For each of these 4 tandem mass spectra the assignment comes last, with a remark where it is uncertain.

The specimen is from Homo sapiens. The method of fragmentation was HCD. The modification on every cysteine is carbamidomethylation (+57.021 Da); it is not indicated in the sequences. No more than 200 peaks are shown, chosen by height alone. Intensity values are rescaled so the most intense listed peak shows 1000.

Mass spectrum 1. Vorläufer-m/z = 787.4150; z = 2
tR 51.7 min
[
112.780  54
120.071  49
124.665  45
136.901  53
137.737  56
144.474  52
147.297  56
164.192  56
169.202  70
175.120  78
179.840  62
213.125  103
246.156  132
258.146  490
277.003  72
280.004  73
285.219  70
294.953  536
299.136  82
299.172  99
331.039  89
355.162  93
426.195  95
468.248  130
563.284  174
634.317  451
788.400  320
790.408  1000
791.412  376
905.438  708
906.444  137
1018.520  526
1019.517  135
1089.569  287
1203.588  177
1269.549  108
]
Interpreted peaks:
- 175.120: y_1
- 246.156: y_2
- 258.146: b_3
- 299.172: int. LNA
- 468.248: b_5-17
- 563.284: y_5
- 634.317: y_6
- 790.408: y_8
- 791.412: y_8 13C
- 905.438: y_9
- 906.444: y_9 13C
- 1018.520: y_10
- 1019.517: y_10 13C
- 1089.569: y_11
- 1203.588: y_12
Match: SGLLNALDGVASTEAR (0.99)
Theoretical neutral mass: 1572.8107 Da | Share of listed intensity explained: 69% | Taxon: Homo sapiens

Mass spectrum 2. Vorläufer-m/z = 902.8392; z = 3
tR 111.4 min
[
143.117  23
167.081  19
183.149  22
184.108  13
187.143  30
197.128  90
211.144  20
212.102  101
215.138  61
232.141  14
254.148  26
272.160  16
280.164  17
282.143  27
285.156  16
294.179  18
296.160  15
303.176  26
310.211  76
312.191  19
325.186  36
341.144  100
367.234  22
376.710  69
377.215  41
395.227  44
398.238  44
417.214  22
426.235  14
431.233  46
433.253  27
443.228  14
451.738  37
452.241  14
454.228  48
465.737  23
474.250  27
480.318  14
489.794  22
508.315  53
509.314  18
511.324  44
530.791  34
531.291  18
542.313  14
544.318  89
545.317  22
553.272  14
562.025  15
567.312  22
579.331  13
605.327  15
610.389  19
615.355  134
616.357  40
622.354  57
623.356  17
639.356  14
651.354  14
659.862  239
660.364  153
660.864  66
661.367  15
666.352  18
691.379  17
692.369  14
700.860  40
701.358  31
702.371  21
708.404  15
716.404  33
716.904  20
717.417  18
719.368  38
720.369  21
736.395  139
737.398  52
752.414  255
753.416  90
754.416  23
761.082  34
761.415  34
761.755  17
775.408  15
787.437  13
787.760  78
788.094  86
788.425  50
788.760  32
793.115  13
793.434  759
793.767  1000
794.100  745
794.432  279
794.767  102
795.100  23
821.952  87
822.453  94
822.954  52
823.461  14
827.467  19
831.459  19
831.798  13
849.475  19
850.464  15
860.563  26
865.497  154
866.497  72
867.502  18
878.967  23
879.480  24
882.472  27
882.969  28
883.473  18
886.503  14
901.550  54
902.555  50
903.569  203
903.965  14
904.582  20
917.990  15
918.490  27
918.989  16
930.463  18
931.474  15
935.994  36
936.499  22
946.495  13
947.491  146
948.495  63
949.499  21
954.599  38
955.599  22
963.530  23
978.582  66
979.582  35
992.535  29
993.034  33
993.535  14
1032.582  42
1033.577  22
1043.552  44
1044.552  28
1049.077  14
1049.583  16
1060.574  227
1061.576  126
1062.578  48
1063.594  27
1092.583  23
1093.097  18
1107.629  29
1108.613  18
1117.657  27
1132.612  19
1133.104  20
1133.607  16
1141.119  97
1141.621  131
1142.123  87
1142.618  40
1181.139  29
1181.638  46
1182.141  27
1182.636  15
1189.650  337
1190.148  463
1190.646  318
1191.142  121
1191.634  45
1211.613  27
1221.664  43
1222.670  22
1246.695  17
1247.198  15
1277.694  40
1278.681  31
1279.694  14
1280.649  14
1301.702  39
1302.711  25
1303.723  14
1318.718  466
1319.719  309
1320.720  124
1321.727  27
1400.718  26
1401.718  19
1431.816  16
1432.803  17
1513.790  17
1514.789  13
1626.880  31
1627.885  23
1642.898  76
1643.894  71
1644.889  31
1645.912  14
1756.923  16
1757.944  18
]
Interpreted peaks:
- 183.149: int. IP-28
- 184.108: int. NP-28
- 187.143: a_2
- 197.128: b_2-18
- 211.144: int. IP
- 212.102: int. NP
- 215.138: b_2
- 232.141: y_2
- 282.143: int. PPS
- 294.179: int. TIP-18
- 303.176: y_3
- 310.211: b_3-18
- 312.191: int. TIP
- 325.186: int. PNI
- 341.144: int. PNE
- 376.710: y_7(2+)
- 377.215: y_7(2+) 13C
- 395.227: int. IPPS
- 431.233: y_4
- 433.253: y_8(2+)
- 454.228: int. IPNE
- 489.794: y_9(2+)
- 544.318: y_5
- 545.317: y_5 13C
- 567.312: int. PNEII
- 615.355: y_6
- 616.357: y_6 13C
- 622.354: int. PPSILN
- 623.356: int. PPSILN 13C
- 651.354: y_12-17(2+)
- 659.862: y_12(2+)
- 660.364: y_12(2+) 13C
- 660.864: y_12(2+) 13C2
- 661.367: y_12(2+) 13C3
- 716.404: y_13(2+)
- 716.904: y_13(2+) 13C
- 752.414: y_7
- 753.416: y_7 13C
- 754.416: y_7 13C2
- 793.434: y_22(3+)
- 793.767: y_22(3+) 13C
- 794.100: y_22(3+) 13C2
- 794.432: y_22(3+) 13C3
- 821.952: y_15(2+)
- 822.453: y_15(2+) 13C
- 822.954: y_15(2+) 13C2
- 823.461: y_15(2+) 13C3
- 865.497: y_8
- 866.497: y_8 13C
- 867.502: y_8 13C2
- 878.967: y_16(2+)
- 935.994: y_17(2+)
- 936.499: y_17(2+) 13C
- 978.582: y_9
- 979.582: y_9 13C
- 992.535: y_18(2+)
- 993.034: y_18(2+) 13C
- 993.535: y_18(2+) 13C2
- 1049.077: y_19(2+)
- 1049.583: y_19(2+) 13C
- 1107.629: y_10
- 1132.612: y_21-17(2+)
- 1141.119: y_21(2+)
- 1141.621: y_21(2+) 13C
- 1142.123: y_21(2+) 13C2
- 1142.618: y_21(2+) 13C3
- 1181.139: y_22-17(2+)
- 1181.638: y_22-17(2+) 13C
- 1182.141: y_22-17(2+) 13C2
- 1182.636: y_22-17(2+) 13C3
- 1189.650: y_22(2+)
- 1190.148: y_22(2+) 13C
- 1190.646: y_22(2+) 13C2
- 1191.142: y_22(2+) 13C3
- 1221.664: y_11
- 1222.670: y_11 13C
- 1301.702: y_12-17
- 1302.711: y_12-17 13C
- 1303.723: y_12-17 13C2
- 1318.718: y_12
- 1319.719: y_12 13C
- 1320.720: y_12 13C2
- 1321.727: y_12 13C3
- 1642.898: y_15
- 1643.894: y_15 13C
- 1644.889: y_15 13C2
Match: ITIPPSILNNPNIPNEIIHALQAGR isolated at M+1 (0.90)
Theoretical neutral mass: 2704.5024 Da | Share of listed intensity explained: 71% | Taxon: Homo sapiens

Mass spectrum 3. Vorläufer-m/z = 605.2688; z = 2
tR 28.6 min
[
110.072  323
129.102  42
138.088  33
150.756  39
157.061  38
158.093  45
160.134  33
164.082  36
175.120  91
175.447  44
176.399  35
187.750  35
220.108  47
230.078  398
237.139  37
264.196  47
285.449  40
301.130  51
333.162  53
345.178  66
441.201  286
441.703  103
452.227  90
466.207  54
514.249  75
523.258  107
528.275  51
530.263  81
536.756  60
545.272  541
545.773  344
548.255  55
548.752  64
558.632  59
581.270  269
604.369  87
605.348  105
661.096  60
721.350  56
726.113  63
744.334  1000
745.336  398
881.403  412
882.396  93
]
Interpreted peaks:
- 110.072: H immonium
- 158.093: y_1-17
- 175.120: y_1
- 230.078: b_2
- 301.130: int. HY
- 441.201: y_6(2+)
- 441.703: y_6(2+) 13C
- 452.227: y_3
- 466.207: b_4
- 581.270: y_4
- 744.334: y_5
- 745.336: y_5 13C
Match: NN[Deamidated]VHYENYR (0.70); alternatively N[Deamidated]NVHYENYR (0.30)
Localization is not certain.
Taxon: Homo sapiens

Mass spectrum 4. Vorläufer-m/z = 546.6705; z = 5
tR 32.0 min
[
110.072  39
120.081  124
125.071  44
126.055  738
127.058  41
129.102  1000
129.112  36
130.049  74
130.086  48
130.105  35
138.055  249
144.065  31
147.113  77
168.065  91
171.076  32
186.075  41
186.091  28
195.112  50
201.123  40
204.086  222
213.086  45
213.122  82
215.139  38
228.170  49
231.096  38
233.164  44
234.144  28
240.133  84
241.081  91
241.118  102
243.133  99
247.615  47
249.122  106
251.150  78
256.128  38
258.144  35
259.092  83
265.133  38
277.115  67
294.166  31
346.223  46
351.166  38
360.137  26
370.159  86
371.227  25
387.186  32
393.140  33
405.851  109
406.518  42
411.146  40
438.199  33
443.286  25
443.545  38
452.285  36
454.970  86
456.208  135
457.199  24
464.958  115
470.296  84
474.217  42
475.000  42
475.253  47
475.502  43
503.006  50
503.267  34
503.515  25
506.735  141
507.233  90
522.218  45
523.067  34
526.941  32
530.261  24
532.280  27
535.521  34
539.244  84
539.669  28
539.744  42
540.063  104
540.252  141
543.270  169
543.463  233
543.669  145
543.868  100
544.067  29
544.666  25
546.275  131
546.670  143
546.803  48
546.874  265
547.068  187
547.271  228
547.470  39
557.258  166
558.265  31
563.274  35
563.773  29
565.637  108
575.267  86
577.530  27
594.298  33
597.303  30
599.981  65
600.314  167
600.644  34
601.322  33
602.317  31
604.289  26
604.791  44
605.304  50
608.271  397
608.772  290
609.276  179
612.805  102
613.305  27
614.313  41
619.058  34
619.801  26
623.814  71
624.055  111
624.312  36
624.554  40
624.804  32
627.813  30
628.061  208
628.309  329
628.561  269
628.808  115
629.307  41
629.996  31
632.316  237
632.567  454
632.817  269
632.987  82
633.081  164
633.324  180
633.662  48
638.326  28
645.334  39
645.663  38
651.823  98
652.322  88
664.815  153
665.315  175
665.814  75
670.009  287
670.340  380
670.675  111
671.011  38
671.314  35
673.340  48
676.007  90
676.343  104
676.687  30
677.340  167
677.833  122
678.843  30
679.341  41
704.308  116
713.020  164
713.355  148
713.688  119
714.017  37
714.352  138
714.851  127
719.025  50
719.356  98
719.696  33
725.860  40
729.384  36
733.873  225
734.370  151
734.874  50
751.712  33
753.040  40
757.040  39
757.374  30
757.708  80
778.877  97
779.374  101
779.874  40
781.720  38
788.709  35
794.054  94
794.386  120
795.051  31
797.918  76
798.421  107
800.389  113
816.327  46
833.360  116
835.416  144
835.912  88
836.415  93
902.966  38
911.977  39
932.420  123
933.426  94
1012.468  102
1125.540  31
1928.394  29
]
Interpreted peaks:
- 110.072: H immonium
- 129.112: R immonium
- 240.133: b_2-18
- 241.118: b_2-17
- 258.144: b_2
- 360.137: int. TEE
- 370.159: b_3-17
- 371.227: int. KIE
- 387.186: b_3
- 405.851: y_10(3+)
- 443.545: y_11(3+)
- 456.208: b_4-18
- 457.199: b_4-17
- 470.296: int. EVKI
- 474.217: b_4
- 543.270: precursor-17(5+)
- 546.670: precursor(5+)
- 546.874: precursor(5+) 13C
- 547.271: a_5
- 557.258: b_5-18
- 558.265: b_5-18 13C
- 575.267: b_5
- 599.981: y_15(3+)
- 608.271: y_10(2+)
- 608.772: y_10(2+) 13C
- 609.276: y_10(2+) 13C2
- 651.823: b_11(2+)
- 652.322: b_11(2+) 13C
- 664.815: y_11(2+)
- 665.315: y_11(2+) 13C
- 665.814: y_11(2+) 13C2
- 676.007: y_17(3+)
- 676.343: y_17(3+) 13C
- 704.308: b_6
- 719.025: y_18(3+)
- 719.356: y_18(3+) 13C
- 719.696: y_18(3+) 13C2
- 778.877: y_13(2+)
- 779.374: y_13(2+) 13C
- 779.874: y_13(2+) 13C2
- 781.720: y_20(3+)
- 816.327: b_7-17
- 833.360: b_7
- 835.416: y_14(2+)
- 835.912: y_14(2+) 13C
- 836.415: y_14(2+) 13C2
- 932.420: b_8
- 933.426: b_8 13C
Match: KEESTEEVKIEVLHRPENCSKTS (0.90)
Theoretical neutral mass: 2728.3338 Da | Share of listed intensity explained: 27% | Taxon: Homo sapiens